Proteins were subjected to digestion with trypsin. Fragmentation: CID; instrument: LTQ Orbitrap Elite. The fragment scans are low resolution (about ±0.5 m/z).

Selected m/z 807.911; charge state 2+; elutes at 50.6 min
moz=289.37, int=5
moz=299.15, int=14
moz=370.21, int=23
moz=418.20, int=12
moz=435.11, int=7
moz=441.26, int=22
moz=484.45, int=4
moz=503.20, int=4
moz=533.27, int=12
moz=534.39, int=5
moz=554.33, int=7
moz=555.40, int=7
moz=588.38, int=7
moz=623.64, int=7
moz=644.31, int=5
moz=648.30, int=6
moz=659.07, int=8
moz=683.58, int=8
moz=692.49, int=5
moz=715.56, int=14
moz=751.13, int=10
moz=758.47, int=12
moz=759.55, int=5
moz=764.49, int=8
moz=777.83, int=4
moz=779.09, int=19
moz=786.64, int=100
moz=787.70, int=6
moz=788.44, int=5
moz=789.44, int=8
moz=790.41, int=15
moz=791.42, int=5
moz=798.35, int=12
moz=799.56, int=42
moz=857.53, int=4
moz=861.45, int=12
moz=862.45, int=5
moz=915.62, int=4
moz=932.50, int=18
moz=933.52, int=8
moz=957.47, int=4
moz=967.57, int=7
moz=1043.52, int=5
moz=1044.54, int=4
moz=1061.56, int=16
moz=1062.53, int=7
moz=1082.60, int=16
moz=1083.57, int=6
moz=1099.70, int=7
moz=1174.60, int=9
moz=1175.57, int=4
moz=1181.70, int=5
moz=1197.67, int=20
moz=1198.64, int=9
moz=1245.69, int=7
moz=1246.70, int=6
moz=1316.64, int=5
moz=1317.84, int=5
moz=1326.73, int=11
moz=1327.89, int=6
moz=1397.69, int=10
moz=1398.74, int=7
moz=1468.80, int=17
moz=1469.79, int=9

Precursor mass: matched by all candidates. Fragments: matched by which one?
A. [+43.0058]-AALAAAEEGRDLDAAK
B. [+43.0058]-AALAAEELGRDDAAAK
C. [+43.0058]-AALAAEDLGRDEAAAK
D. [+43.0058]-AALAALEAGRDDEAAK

Candidate D.

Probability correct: 0.90
Ion assignments: 289.37 (y3), 299.15 (b3), 370.21 (b4), 418.20 (y4), 441.26 (b5), 533.27 (y5), 534.39 (y5 M+1), 554.33 (b6), 648.30 (y6), 659.07 (y13(2+)), 715.56 (y14(2+)), 751.13 (y15(2+)), 861.45 (y8), 862.45 (y8 M+1), 932.50 (y9), 933.52 (y9 M+1), 967.57 (b10), 1043.52 (y10-H2O), 1061.56 (y10), 1062.53 (y10 M+1), 1082.60 (b11), 1083.57 (b11 M+1), 1174.60 (y11), 1175.57 (y11 M+1), 1197.67 (b12), 1198.64 (b12 M+1), 1245.69 (y12), 1246.70 (y12 M+1), 1316.64 (y13), 1326.73 (b13), 1327.89 (b13 M+1), 1397.69 (b14), 1398.74 (b14 M+1), 1468.80 (b15), 1469.79 (b15 M+1)